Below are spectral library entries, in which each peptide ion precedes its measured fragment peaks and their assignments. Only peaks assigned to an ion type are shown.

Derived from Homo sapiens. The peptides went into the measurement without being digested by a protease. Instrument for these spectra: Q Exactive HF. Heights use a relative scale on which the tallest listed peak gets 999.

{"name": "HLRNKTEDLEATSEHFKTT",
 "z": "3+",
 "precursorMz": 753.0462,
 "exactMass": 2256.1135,
 "mass_to_charge": [349.209,440.238,497.757,554.303,618.822,633.334,654.327,696.355,704.874,744.370,747.027,812.885,881.422,1021.483],
 "int": [225,461,717,999,916,549,581,260,326,331,555,358,593,493],
 "label": ["y3","b7++","b8++","b9++","b10++","y5","b11++","b12-NH3++","b12++","y6-H2O","prec-H2O+++","b14++","b15++","y9"]}
Conf.: 0.99

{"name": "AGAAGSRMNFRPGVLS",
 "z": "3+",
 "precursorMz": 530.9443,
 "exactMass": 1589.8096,
 "mass_to_charge": [112.088,120.081,129.066,200.105,388.220,415.197,445.253,473.718,660.845,687.347,696.364,731.892,758.418,760.397,1020.523],
 "int": [104,999,120,96,220,167,843,104,249,132,277,161,175,223,223],
 "label": ["R-NH3 immonium","F immonium","b2","b3","y7++","b6","y8++","b10-NH3++","y12++","y13-H2O++","y13++","y14++","y7-NH3","y15++","y9"]}
Conf.: 0.99